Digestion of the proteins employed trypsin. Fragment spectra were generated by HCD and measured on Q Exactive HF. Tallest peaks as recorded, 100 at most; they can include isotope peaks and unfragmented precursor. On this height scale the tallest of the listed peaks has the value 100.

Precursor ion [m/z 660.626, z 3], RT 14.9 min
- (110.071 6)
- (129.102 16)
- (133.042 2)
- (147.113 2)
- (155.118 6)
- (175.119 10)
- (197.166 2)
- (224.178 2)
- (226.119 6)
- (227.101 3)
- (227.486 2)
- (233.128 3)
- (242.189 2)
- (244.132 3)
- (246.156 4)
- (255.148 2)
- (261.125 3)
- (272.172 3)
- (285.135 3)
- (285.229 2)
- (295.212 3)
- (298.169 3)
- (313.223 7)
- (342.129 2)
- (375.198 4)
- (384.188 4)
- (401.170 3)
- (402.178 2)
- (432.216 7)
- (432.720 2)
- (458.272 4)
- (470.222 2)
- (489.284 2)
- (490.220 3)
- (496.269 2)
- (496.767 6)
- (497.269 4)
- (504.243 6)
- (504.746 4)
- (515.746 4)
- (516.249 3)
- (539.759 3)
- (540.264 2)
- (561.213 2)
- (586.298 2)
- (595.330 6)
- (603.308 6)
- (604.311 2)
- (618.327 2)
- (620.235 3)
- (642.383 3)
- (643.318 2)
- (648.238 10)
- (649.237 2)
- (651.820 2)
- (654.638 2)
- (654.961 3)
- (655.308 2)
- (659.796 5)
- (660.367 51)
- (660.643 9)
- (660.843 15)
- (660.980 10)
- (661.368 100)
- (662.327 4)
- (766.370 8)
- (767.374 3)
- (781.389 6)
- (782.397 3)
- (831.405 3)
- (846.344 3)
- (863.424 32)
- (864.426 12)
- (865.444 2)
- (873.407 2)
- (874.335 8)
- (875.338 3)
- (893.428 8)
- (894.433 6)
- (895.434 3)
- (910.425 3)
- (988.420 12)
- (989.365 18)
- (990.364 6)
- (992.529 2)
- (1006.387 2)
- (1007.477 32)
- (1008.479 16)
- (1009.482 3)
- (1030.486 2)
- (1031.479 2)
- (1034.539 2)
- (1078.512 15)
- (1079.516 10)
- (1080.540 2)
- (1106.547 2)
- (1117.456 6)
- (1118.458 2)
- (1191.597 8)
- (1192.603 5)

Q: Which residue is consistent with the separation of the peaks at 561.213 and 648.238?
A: Here the gap is 87.025, a match for serine (S) with its residue mass of 87.032.

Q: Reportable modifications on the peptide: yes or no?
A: The answer is yes: carbamidomethylation on C4.

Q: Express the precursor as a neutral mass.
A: The expression (m/z − 1.00728) × 3 evaluates to 1978.856 Da.

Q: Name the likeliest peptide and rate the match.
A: REDC[+57.0215]SPEDKPYIDEAR
Estimated probability: 0.99

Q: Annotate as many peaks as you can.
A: y7+ at 863.424; b8+ at 989.365; y7+ iso1 at 864.426; y1+ at 175.119; b5+ at 648.238; b7+ at 874.335; y6+ at 766.370; y7++ at 432.216; b8+ iso1 at 990.364; y5+ at 603.308; internal-DKPY at 504.243; b9+ at 1117.456; y2+ at 246.156; y3+ at 375.198; y4+ at 490.220; a7+ at 846.344; b7+ iso1 at 875.338; y6+ iso1 at 767.374; b9+ iso1 at 1118.458; b5+ iso1 at 649.237; imm. C(cam) at 133.042; y7++ iso1 at 432.720; b4+ at 561.213; y9+ at 1106.547; internal-PED at 342.129; internal-PEDK at 470.222; y5+ iso1 at 604.311
Another precursor seems to contribute: KLAPEYEAAATR, charge 2, m/z 660.35; its peaks: b3+ at 313.223; y8+ at 910.425; y9+ at 1007.477; y10+ at 1078.512; y11+ at 1191.597